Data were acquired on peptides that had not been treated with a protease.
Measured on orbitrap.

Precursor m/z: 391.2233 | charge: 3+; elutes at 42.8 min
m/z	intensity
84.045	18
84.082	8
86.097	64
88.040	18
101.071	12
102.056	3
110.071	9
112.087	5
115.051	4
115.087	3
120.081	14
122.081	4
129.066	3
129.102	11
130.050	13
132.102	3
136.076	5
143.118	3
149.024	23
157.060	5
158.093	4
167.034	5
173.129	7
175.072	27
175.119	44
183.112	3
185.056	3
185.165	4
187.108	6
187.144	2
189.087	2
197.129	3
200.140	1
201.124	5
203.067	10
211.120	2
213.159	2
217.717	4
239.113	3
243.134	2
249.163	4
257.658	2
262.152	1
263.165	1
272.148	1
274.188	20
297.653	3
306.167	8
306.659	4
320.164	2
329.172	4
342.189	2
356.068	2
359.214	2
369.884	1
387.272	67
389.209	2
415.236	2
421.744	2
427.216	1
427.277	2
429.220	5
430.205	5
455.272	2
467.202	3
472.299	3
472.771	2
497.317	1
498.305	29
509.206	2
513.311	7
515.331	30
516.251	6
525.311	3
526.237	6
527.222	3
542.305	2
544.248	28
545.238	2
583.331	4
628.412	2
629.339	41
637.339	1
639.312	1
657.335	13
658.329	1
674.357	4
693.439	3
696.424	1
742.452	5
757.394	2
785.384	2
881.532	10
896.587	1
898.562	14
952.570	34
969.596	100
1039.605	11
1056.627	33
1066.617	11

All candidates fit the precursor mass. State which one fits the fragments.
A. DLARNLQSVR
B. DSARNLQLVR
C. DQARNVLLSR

B fits best.

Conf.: near certain, 99%
Peak labels:
* 175.119 = y1+
* 274.188 = y2+
* 387.272 = y3+
* 515.331 = y4+
* 628.412 = y5+
* 742.452 = y6+
* 898.562 = y7+
* 969.596 = y8+
* 1056.627 = y9+
* 203.067 = b2+
* 430.205 = b4+
* 544.248 = b5+
* 657.335 = b6+
* 329.172 = b6++
* 785.384 = b7+
* 158.093 = y1-NH3+
* 497.317 = y4-H2O+
* 498.305 = y4-NH3+
* 881.532 = y7-NH3+
* 952.570 = y8-NH3+
* 1039.605 = y9-NH3+
* 185.056 = b2-H2O+
* 526.237 = b5-H2O+
* 527.222 = b5-NH3+
* 320.164 = b6-H2O++
* 88.040 = a1+
* 175.072 = a2+
* 516.251 = a5+
* 629.339 = a6+
* 757.394 = a7+
* 185.165 = int(LV-CO)
* 213.159 = int(LV)
* 342.189 = int(ARN)
* 429.220 = int(SARN)
* 455.272 = int(ARNL)
* 84.045 = Q-NH3 immonium
* 86.097 = L/I immonium
* 101.071 = Q immonium
* 112.087 = R-NH3 immonium